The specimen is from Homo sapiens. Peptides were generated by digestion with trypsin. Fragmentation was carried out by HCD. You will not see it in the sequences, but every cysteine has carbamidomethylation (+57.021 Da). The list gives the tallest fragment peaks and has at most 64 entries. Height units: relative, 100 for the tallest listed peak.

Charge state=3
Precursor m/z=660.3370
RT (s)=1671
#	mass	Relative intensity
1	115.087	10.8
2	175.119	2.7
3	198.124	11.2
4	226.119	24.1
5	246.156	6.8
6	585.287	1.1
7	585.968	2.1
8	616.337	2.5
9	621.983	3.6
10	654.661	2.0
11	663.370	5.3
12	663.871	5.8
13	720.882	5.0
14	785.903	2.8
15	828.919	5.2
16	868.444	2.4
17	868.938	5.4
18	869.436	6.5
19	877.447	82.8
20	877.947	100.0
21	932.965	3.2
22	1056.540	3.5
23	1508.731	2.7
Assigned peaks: {"877.947": "y16^2 M+1", "877.447": "y16^2", "226.119": "b2", "198.124": "a2", "246.156": "y2", "869.436": "y16-17^2 M+1", "663.871": "y12^2 M+1", "868.938": "y16-17^2", "663.370": "y12^2", "828.919": "y15^2", "720.882": "y13^2", "1056.540": "y10", "932.965": "y17-17^2", "175.119": "y1", "616.337": "y6", "868.444": "y16-18^2", "654.661": "parent-17^3"}
Sequences that fit:
- PQPSEDRLPSQQGLAEAR | 90%
Modified residues: none; Calculated mass: 1977.9868 Da; Precursor mass error: +1.2 ppm; Explained intensity: 92%; Source protein: Phosphatidylinositol-3,5-bisphosphate 3-phosphatase MTMR14 (MTMR14, Q8NCE2); Residues: 494-511; Order not fixed by the main ion series: P1-Q2, S4-E5, R7-L8, P9-Q12, G13-E16